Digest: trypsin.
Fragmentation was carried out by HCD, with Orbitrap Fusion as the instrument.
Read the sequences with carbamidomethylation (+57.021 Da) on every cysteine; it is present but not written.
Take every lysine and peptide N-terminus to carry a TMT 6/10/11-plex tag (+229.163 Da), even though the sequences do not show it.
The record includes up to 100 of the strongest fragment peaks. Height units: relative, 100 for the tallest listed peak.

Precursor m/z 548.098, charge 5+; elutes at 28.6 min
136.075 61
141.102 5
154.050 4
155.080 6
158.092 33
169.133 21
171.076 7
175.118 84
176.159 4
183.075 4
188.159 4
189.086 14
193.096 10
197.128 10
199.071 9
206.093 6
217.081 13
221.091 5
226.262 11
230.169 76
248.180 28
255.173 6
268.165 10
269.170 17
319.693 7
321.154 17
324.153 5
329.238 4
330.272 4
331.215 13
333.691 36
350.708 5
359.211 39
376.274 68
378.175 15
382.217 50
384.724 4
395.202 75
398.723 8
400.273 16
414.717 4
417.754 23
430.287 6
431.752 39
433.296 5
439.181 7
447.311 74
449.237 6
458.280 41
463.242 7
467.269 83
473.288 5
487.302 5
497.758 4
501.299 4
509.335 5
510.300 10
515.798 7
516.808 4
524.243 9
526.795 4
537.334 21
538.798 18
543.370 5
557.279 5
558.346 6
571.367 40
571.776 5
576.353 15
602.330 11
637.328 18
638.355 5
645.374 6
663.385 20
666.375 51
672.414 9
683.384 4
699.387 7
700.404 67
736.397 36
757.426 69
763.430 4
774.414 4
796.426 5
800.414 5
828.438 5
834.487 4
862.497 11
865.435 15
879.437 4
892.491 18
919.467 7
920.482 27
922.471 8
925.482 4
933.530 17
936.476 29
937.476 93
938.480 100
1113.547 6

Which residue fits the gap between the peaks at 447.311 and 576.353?
Observed 129.042, residue mass 129.043, matched to glutamate (E).

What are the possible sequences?
  VAHEPVAPPEDKESESEAK: 99%

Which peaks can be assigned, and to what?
{"467.269": "b7++", "230.169": "cleaved tag", "447.311": "y2+", "376.274": "y1+", "666.375": "b4+", "382.217": "b5++", "431.752": "b6++", "333.691": "b4++", "537.334": "b3+", "663.385": "y4+", "933.530": "b7+", "269.170": "b3++", "400.273": "b2+", "576.353": "y3+", "862.497": "b6+", "602.330": "internal-EDK", "268.165": "internal-PVA", "699.387": "internal-PEDK", "439.181": "internal-PPED", "515.798": "b8++", "430.287": "y2-NH3+", "645.374": "y4-H2O+", "558.346": "y3-H2O+", "324.153": "internal-PPE", "509.335": "a3+", "763.430": "b5+", "329.238": "b1+", "774.414": "y5-H2O+", "925.482": "internal-PPEDKE", "683.384": "y8++"}

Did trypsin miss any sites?
The number of missed sites is 1: after K12.

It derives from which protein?
Phosphatidate cytidylyltransferase 2 (CDS2, O95674), residues 8 to 26.

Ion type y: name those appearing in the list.
y1, y2, y3, y4 and y8.